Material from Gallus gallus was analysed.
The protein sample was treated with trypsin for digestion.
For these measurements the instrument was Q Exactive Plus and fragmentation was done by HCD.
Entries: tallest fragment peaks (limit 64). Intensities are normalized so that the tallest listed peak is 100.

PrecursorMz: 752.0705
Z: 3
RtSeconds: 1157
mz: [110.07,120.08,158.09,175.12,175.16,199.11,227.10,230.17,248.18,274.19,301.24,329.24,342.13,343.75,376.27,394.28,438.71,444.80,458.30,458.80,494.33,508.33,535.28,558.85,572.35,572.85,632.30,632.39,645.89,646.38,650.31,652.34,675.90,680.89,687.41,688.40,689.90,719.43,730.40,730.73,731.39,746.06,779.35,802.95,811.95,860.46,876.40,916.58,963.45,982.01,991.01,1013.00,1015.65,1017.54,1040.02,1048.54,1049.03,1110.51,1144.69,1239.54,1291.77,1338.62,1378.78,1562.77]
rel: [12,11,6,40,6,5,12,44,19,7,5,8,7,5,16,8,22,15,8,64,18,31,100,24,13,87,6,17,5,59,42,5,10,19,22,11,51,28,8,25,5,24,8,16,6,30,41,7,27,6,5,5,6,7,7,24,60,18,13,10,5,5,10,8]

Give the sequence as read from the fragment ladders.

The precursor sits at m/z 752.0705 with charge 3+, so the neutral mass is 2253.190 Da.

y series | from C-terminus | start H2O + H+ (19.018):
y1 175.12: +156.10 = R
y2 274.19: +99.07 = V
y? 535.28: +261.09 = a gap that could be C(+57.02) + T, or M(+15.99) + N
y? 650.31: +115.03 = possibly D
y? 779.35: +129.04 = E
y? 876.40: +97.05 = P
y? 1110.51: +234.11 = a gap that could be A + Y, or F + S, or H + P
y? 1239.54: +129.03 = E
y? 1338.62: +99.08 = V
End of the y ladder to MH+: 915.58 = a stretch of undetermined residues

Reading from the N-terminal end, the b series starts at a proton (1.007):
b1 329.24: +328.23 = V with the terminal +229.16
b? 916.58: +587.34 = a stretch of undetermined residues
b? 1015.65: +99.07 = V
b? 1144.69: +129.04 = E
b? 1291.77: +147.08 = F
b? 1378.78: +87.01 = S

Combined: (tmt)-V[587.34]VEFSPE[115.03][261.09]VR. These steps give only the mass of each gap.

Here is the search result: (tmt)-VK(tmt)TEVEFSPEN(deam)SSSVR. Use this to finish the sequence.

587.34: K(tmt)TE, 587.348 by calculation
115.03: N(deam), 115.027 by calculation
261.09: SSS, 261.096 by calculation
The peptide's calculated mass is 2253.189 Da.

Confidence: 0.99
Interpreted peaks:
immonium F 120.08
y1-NH3 158.09
y1 175.12
internal PE-CO 199.11
internal PE 227.10
whole tag 230.17
y2 274.19
a1 301.24
b1 329.24
internal PEN(deam) 342.13
b2++ 343.75
b3++ 394.28
y8++ 438.71
b4++ 458.80
b5++ 508.33
y5 535.28
b6++ 572.85
y6-H2O 632.30
b7++ 646.38
y6 650.31
b8-H2O++ 680.89
b8++ 689.90
prec-H2O+++ 746.06
y7 779.35
b10++ 802.95
b11++ 860.46
y8 876.40
b4 916.58
b14-H2O++ 982.01
b14++ 991.01
b5 1015.65
y10 1110.51
b6 1144.69
y11 1239.54
b7 1291.77
y12 1338.62
b8 1378.78